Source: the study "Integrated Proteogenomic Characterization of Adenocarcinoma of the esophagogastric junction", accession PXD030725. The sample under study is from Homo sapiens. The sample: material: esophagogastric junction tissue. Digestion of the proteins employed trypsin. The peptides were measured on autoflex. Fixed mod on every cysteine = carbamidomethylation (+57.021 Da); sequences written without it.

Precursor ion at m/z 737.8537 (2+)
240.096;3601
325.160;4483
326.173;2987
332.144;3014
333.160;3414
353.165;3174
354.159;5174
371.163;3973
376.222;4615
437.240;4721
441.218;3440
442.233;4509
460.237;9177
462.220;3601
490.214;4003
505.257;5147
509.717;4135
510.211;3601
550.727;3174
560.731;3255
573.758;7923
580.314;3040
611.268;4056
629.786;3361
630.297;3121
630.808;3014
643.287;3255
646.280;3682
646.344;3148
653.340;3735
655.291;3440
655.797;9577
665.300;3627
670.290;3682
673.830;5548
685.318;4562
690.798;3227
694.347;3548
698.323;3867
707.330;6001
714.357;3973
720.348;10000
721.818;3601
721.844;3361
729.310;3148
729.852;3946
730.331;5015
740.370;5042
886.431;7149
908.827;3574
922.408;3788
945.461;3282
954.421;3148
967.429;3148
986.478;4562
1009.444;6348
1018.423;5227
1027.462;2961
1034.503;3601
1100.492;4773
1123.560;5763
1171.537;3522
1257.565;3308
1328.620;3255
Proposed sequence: GASHHVAYFEASAK
Reliability: 99%
Alternatives: none
Mods: none; Matched intensity: 17%; Bond coverage: 7 of 13; Protein: Ras-related protein R-Ras (RRAS, P10301); Species: Homo sapiens; Precursor neutral mass: 1473.693 Da; Specificity: one end was not made by the enzyme; Order not fixed by the main ion series: G1-A2, S3-H5, A7-F9, A11-S12
Annotation:
b13-H2O²⁺: 655.797
y8: 886.431
y12²⁺: 673.830
y5: 505.257
y4: 376.222
b5: 490.214
a5: 462.220
b12: 1257.565
b13: 1328.620